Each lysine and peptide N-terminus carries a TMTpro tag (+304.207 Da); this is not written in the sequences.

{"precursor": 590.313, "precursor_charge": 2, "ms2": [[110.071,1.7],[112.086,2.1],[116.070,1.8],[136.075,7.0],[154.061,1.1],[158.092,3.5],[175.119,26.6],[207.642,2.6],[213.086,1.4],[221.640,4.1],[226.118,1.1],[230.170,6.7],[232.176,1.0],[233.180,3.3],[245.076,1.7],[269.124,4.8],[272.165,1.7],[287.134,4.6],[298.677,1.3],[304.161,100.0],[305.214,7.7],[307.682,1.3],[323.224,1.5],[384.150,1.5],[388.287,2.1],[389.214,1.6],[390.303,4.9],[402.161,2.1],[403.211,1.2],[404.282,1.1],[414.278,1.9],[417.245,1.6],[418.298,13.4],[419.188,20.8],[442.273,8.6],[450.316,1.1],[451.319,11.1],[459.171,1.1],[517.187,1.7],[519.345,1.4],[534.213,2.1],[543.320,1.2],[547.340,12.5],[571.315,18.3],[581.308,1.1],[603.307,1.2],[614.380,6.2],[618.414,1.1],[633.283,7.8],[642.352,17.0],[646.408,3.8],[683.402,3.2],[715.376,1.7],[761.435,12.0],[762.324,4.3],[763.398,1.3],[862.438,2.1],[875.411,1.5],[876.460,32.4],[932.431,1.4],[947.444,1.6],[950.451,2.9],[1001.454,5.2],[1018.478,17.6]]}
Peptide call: IEVDDER - high, 99%
Bonds covered: 6 of 6; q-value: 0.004; Precursor neutral mass: 1178.611 Da; Termini: one end was not made by the enzyme; Order taken from the database: none
Peak assignments: y1 = 175.119, y2 = 304.161, y3 = 419.188, y4 = 534.213, y5 = 633.283, y6 = 762.324, b1 = 418.298, b2 = 547.340, b3 = 646.408, b4 = 761.435, b5 = 876.460, y1-NH3 = 158.092, y2-NH3 = 287.134, y3-NH3 = 402.161, y4-NH3 = 517.187, a1 = 390.303, a2 = 519.345, a3 = 618.414, precursor-H2O(2+) = 581.308, internal DE = 245.076, internal EVDD = 459.171, Imm-R-NH3 = 112.086, tag ion = 305.214

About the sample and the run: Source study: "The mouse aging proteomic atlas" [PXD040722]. Sample: Mus musculus. Conditions of this sample: strain: C57BL/6J; genotype: wild type; mixed in run: ages 6, 15, 24 and 30 months. Proteins were proteolysed with trypsin. What were the spectra measured on? Orbitrap Fusion Lumos.